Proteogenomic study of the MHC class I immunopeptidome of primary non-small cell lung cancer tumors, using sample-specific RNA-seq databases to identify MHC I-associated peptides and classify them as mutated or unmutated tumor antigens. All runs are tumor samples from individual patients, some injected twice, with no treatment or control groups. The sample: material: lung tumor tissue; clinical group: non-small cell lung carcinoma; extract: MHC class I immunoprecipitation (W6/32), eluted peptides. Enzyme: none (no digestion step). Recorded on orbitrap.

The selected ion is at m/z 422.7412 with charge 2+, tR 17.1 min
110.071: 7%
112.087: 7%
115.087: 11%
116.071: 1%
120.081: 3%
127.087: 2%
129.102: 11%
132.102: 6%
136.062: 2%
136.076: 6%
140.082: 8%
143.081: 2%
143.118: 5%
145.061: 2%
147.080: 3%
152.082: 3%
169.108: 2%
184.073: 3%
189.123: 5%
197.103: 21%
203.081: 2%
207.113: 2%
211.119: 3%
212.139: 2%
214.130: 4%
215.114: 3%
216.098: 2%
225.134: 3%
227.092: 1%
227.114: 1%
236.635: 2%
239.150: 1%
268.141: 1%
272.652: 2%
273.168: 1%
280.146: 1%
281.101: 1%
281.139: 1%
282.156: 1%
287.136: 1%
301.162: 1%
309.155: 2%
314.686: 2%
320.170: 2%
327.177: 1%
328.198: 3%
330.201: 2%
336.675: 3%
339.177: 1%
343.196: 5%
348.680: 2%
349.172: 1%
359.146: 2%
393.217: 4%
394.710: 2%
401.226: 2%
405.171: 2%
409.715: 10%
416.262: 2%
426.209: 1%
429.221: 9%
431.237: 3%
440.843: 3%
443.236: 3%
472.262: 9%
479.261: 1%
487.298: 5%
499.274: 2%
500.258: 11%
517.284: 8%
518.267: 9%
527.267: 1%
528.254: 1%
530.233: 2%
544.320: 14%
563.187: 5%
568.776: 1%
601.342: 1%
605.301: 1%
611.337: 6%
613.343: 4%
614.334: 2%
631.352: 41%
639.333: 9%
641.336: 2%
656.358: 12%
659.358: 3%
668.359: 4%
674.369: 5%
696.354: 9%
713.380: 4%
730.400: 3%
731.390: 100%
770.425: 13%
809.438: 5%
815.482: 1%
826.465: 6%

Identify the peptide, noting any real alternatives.
GRSGAARGL
Certainty: very strong, 99%

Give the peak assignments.
y1 (132.102) | y2 (189.123) | y4 (416.262) | y5 (487.298) | y6 (544.320) | y7 (631.352) | b2 (214.130) | b3 (301.162) | b5 (429.221) | b5²⁺ (215.114) | b6 (500.258) | b7 (656.358) | b8 (713.380) | y3-NH3 (328.198) | y7-H2O (613.343) | y8-NH3 (770.425) | b2-NH3 (197.103) | b7-NH3 (639.333) | b7-NH3²⁺ (320.170) | b8-NH3 (696.354) | b8-NH3²⁺ (348.680) | a3 (273.168) | a5 (401.226) | a6 (472.262) | int(SGA) (216.098) | int(SGAA) (287.136) | imm R-NH3 (112.087)

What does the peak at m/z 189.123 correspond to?
Peak m/z 189.123 -> y2: the last 2 residues (GL), charge 1+.

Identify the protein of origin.
Agrin (AGRN, O00468), residues 371 to 379.